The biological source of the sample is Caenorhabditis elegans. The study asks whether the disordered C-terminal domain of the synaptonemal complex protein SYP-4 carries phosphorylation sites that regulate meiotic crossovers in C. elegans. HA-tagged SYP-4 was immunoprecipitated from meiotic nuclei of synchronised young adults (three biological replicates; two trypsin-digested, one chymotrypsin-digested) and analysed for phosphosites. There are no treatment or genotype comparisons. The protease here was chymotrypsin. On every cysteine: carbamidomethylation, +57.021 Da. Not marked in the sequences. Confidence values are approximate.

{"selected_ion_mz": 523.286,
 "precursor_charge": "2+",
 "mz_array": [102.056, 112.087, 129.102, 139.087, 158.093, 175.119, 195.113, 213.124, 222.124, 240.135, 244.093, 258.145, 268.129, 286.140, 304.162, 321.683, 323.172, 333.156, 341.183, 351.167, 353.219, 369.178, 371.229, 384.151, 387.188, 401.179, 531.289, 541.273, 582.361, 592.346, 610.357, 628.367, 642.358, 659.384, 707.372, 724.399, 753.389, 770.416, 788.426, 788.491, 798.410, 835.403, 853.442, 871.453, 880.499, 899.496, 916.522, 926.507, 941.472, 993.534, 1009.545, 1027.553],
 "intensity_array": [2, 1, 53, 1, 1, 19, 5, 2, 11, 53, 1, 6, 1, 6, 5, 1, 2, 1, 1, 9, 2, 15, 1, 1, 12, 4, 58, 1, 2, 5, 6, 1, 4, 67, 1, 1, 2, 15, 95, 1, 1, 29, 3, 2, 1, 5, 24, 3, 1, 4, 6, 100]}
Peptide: EKEKLNER
P(correct): 99%
Next best: none
Chemical formula: C43H76N14O16; Explained intensity: 62%; Measured neutral mass: 1044.557 Da
Ion assignments:
* 102.056 = a1
* 112.087 = Imm-R-NH3
* 158.093 = y1-NH3
* 175.119 = y1
* 240.135 = b2-H2O
* 244.093 = NE internal
* 258.145 = b2
* 304.162 = y2
* 321.683 = y5-NH3²⁺
* 353.219 = EKL-H2O internal
* 369.178 = b3-H2O
* 371.229 = EKL internal
* 387.188 = b3
* 401.179 = y3-NH3
* 531.289 = y4
* 610.357 = b5-H2O
* 628.367 = b5
* 642.358 = y5-NH3
* 659.384 = y5
* 724.399 = b6-H2O
* 770.416 = y6-H2O
* 788.426 = y6
* 853.442 = b7-H2O
* 871.453 = b7
* 899.496 = y7-NH3
* 916.522 = y7